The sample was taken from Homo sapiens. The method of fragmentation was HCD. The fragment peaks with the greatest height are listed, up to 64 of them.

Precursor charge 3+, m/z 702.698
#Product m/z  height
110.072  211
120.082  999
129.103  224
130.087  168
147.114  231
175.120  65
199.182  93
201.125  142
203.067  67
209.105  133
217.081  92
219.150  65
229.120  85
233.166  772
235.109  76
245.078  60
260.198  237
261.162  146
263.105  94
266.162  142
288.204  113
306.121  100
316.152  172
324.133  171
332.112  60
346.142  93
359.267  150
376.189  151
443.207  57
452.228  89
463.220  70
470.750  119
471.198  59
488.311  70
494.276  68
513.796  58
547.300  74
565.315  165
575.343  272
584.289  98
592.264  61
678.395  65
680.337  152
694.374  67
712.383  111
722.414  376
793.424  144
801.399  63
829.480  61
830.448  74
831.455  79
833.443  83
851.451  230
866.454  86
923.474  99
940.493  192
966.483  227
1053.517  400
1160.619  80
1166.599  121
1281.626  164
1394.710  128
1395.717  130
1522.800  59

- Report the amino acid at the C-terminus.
  Lysine (K).

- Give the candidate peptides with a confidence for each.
    LFDAHKLDISDEFSEVIK (very strong, 99%)

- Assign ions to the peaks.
  110.072 = imm H, 120.082 = imm F, 129.103 = y(1)-H2O, 130.087 = y(1)-NH3, 147.114 = y(1), 201.125 = int(IS), 203.067 = int(SD), 209.105 = int(AH), 217.081 = int(SE), 229.120 = int(LD), 233.166 = a(2), 235.109 = int(FS), 245.078 = int(DE), 260.198 = y(2), 261.162 = b(2), 263.105 = int(FD), 266.162 = int(HK), 316.152 = int(DIS), 324.133 = int(DAH), 332.112 = int(SDE), 359.267 = y(3), 376.189 = b(3), 452.228 = int(DAHK), 463.220 = int(FSEV), 470.750 = b(8)++, 471.198 = int(FDAH), 488.311 = y(4), 494.276 = int(HKLD), 575.343 = y(5), 584.289 = b(5), 694.374 = b(6)-H2O, 712.383 = b(6), 722.414 = y(6), 833.443 = y(7)-H2O, 851.451 = y(7), 923.474 = y(16)++, 940.493 = b(8), 966.483 = y(8), 1053.517 = y(9), 1166.599 = y(10), 1281.626 = y(11), 1394.710 = y(12), 1395.717 = y(12) iso1, 1522.800 = y(13)

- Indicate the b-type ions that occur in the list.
  b2, b3, b5, b6 and b8.

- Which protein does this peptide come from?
  EH domain-containing protein 3 (EHD3, Q9NZN3), residues 188 to 205; the same sequence is also encoded elsewhere (other genes: 1).